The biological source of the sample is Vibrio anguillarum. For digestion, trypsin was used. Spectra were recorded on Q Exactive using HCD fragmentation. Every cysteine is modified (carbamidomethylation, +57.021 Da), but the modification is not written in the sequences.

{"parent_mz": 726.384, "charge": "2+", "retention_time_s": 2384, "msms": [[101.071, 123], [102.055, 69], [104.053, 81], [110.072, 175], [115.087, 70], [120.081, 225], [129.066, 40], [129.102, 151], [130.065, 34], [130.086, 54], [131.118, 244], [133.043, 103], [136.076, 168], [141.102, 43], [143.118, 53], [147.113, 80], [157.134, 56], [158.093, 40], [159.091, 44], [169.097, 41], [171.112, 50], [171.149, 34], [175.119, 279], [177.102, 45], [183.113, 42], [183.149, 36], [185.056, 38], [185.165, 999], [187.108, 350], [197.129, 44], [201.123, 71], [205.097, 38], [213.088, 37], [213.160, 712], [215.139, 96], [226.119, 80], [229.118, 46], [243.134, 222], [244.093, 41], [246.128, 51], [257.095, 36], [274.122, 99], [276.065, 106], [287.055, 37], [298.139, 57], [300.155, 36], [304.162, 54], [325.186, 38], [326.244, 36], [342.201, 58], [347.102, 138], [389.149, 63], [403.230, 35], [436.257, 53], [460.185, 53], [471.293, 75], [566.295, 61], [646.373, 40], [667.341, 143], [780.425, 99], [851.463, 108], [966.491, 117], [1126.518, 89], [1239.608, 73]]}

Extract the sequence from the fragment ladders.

The 2+ precursor at m/z 726.384 corresponds to a neutral mass of 1450.753 Da.

y ladder from the C-terminus, baseline water + proton = 19.018:
y1 175.119: +156.101 = R
y2 304.162: +129.043 = E
y3 403.230: +99.068 = V
y4 566.295: +163.065 = Y
y5 667.341: +101.046 = T
y6 780.425: +113.084 = L/I
y7 851.463: +71.038 = A
y8 966.491: +115.028 = D
y9 1126.518: +160.027 = C(+57.02)
y10 1239.608: +113.090 = L/I
Delta (MH+ - last y): 212.15 = maybe L/I + V; order not shown

In the b series, reading runs from the N-terminus and begins at a proton (1.007):
b2 213.160: +212.153 = maybe L/I + V; order not shown
b3 326.244: +113.084 = L/I

Combined: <212.153>LCDALTYVER. These steps give only the mass of each gap. L stands for leucine or isoleucine, which have the same mass.

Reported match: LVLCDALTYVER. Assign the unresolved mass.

LV accounts for the 212.153 gap (calc. 212.152).
Total: 1450.749 Da calculated, 1450.753 Da from the precursor.

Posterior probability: 0.99
Identified fragments:
- 175.119: y1
- 304.162: y2
- 403.230: y3
- 566.295: y4
- 667.341: y5
- 780.425: y6
- 851.463: y7
- 966.491: y8
- 1126.518: y9
- 1239.608: y10
- 213.160: b2
- 326.244: b3
- 158.093: y1-NH3
- 185.165: a2
- 197.129: internal-LT-H2O
- 201.123: internal-VE-CO
- 215.139: internal-LT
- 229.118: internal-VE
- 246.128: internal-LC-CO
- 274.122: internal-LC
- 276.065: internal-CD
- 300.155: internal-DAL
- 347.102: internal-CDA
- 389.149: internal-LCD
- 460.185: internal-LCDA
- 102.055: imm E
- 133.043: imm C(cam)
- 136.076: imm Y